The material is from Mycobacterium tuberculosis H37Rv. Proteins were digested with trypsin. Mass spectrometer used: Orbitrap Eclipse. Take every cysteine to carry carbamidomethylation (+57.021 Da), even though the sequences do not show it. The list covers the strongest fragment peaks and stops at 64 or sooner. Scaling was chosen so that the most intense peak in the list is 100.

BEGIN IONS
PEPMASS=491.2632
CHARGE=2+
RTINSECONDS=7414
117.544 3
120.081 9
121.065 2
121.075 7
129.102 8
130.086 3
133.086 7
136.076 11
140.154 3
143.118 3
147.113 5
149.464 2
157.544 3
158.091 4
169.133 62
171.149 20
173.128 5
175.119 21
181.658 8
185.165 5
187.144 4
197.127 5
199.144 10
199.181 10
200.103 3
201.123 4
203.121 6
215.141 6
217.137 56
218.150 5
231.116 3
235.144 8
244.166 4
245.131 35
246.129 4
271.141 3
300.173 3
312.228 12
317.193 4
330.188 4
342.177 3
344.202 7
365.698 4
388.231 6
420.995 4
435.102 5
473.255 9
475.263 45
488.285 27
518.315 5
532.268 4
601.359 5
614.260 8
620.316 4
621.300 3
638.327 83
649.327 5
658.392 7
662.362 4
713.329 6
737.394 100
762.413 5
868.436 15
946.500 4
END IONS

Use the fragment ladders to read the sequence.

In neutral form, the 2+ precursor at m/z 491.2632 has a mass of 980.512 Da.

The y ions, taken from the C-terminus, build up from water plus a proton (19.018):
y1 175.119: +156.101 = R
y3 317.193: +142.074 = tentatively A + A
y4 388.231: +71.038 = A
y5 475.263: +87.032 = S
y6 638.327: +163.064 = Y
y7 737.394: +99.067 = V
y8 868.436: +131.042 = M
MH+ - last y ion: 113.08 = L/I

b ions: N-terminus first, starting mass one proton (1.007):
b2 245.131: +244.124 = a gap (could be F + P, or L/I + M, in either order)
b3 344.202: +99.071 = V

Reading, N- to C-terminus: LMVYSA[gap 142.074]R (unresolved stretches are given as masses). Any L could be I.

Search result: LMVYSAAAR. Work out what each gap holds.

AA weighs 142.074, for the gap of 142.074.
Whole peptide: calculated 980.511 Da, measured 980.512.

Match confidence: 99%
Peak labels:
mz,ion
175.119,y1
317.193,y3
388.231,y4
475.263,y5
638.327,y6
737.394,y7
868.436,y8
245.131,b2
344.202,b3
158.091,y1-NH3
620.316,y6-H2O
621.300,y6-NH3
217.137,a2
203.121,internal-MV-CO
231.116,internal-MV
136.076,immonium Y
Likely also present: VVLITGGSSGIGAAAAK, charge 3, m/z 491.29; its peaks: y1 147.113, b2 199.144, y2 218.150, b3 312.228, y6 488.285, y8 658.392, y12 946.500